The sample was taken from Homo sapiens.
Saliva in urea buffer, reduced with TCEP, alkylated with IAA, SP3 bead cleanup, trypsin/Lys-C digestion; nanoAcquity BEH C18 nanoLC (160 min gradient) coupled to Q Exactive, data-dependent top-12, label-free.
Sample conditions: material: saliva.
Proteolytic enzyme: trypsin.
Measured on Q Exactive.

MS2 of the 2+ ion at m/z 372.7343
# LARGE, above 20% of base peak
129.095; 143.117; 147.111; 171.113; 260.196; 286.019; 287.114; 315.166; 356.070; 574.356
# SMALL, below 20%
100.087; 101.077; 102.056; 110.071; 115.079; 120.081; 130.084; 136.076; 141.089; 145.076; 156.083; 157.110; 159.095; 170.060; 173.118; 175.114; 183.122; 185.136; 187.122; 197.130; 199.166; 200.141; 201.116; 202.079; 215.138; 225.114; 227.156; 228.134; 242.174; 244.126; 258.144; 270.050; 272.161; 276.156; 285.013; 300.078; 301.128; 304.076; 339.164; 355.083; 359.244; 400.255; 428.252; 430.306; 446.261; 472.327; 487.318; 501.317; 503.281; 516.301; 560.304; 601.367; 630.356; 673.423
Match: AVSGGIIK
Certainty: 98%
Mods: none | Precursor error: -0.1 ppm | Explained intensity: 44% | Backbone bonds with an ion: 6 of 7 | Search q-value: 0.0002 | Protein match: Scavenger receptor cysteine-rich domain-containing protein DMBT1 (DMBT1, Q9UGM3) | Protein's organism: Homo sapiens | Specificity: one end was not made by the enzyme
Ion assignments: y1-NH3 at 130.084, a2 at 143.117, y1 at 147.111, b2 at 171.113, internal GGI at 228.134, b3 at 258.144, y2 at 260.196, b4 at 315.166, y4 at 430.306, y5 at 487.318, y6 at 574.356, y7 at 673.423